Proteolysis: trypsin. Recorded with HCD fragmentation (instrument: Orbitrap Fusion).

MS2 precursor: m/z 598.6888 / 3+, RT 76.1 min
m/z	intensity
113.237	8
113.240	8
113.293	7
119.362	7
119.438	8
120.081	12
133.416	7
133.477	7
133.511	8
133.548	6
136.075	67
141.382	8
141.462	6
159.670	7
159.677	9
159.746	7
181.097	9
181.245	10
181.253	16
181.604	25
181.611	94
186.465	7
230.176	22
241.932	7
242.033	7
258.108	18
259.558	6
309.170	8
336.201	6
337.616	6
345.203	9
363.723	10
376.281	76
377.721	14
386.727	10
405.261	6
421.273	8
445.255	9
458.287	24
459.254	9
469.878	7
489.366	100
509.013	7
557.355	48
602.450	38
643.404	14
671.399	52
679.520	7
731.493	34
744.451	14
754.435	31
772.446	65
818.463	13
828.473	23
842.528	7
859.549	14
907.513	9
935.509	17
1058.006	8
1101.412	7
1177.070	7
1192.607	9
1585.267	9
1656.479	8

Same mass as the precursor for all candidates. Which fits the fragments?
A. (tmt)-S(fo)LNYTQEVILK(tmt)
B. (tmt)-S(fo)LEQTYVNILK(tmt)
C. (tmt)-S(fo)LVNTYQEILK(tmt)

Option: C; peptide: (tmt)-S(fo)LVNTYQEILK(tmt).

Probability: 90%
Peaks accounted for: [(489.366, "y2"), (376.281, "y1"), (136.075, "immonium Y"), (772.446, "b5"), (671.399, "b4"), (557.355, "b3"), (602.450, "y3"), (731.493, "y4"), (754.435, "b5-H2O"), (458.287, "b2"), (935.509, "b6"), (859.549, "y5"), (643.404, "a4"), (744.451, "a5"), (907.513, "a6"), (345.203, "b1"), (1192.607, "b8"), (421.273, "y5-H2O^2"), (842.528, "y5-NH3")]